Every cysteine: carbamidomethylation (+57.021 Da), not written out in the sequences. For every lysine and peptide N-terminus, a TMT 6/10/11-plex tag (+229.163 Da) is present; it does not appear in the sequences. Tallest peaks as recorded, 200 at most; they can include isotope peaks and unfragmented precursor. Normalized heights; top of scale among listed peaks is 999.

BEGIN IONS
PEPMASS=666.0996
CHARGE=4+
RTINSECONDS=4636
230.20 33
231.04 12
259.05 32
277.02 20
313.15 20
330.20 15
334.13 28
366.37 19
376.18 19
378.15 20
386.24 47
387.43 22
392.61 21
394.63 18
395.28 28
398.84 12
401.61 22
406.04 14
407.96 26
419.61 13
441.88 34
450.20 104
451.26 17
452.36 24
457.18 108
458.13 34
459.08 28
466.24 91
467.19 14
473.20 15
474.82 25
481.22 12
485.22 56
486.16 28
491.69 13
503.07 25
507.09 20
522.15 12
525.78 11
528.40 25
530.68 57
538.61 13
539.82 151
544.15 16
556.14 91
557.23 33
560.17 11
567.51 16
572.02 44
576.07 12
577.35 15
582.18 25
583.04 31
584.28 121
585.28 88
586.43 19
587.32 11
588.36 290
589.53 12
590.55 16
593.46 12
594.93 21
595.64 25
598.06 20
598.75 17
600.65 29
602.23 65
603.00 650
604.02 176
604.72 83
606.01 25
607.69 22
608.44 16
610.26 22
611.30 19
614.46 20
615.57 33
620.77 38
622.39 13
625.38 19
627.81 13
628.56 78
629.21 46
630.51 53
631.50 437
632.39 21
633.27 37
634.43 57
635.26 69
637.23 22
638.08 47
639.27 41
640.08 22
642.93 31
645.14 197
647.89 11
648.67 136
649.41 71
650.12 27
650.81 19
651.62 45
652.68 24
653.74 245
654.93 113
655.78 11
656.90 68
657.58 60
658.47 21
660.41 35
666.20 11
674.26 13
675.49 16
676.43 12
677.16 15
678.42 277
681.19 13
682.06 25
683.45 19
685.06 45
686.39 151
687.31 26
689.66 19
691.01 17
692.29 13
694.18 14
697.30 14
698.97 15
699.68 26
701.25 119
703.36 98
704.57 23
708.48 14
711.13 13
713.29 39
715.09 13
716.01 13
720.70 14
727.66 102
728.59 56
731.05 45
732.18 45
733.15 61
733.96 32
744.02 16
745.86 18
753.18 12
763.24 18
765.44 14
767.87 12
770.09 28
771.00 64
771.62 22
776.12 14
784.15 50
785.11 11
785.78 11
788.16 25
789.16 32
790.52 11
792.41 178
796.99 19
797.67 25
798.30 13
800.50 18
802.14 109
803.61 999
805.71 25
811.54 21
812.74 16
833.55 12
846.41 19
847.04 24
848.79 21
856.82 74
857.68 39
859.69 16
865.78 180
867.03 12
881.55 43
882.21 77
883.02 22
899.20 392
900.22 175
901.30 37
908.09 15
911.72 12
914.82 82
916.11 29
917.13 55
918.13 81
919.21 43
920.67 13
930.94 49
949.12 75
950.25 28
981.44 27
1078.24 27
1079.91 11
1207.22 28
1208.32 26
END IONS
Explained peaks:
* 899.20 = y7
* 450.20 = y7++
* 678.42 = y9++
* 727.66 = y10++
* 792.41 = y11++
* 701.25 = b4
* 1078.24 = b7
* 653.74 = b9++
* 703.36 = b10++
* 539.82 = b7++ or y4
* 802.14 = y6 or b5
* 900.22 = y7 isotope
Suggested sequence: ENVETFEEVVKPMMEHVR
How sure: 0.99
Modifications: only the fixed ones; Chemical formula: C111[13C]8H191N27[15N]2O35S2; Calculated monoisotopic mass: 2660.3708 Da; Matched intensity: 19%; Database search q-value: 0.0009; From protein: Hamartin (Tsc1, Q9EP53); Protein positions: 211-228; Observed mass: 2660.369 Da; Order taken from the database: E1-E4, T5-E7, P12-R18

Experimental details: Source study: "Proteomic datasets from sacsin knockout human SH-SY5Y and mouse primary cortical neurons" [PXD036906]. Organism(s): Mus musculus. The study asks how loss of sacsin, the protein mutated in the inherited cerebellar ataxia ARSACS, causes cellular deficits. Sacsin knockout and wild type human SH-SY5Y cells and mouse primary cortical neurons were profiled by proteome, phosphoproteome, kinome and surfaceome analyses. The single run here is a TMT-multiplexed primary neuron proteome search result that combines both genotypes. Proteins were proteolysed with trypsin. The peptide ions were fragmented by CID. Fragment m/z values are accurate only to about 0.5.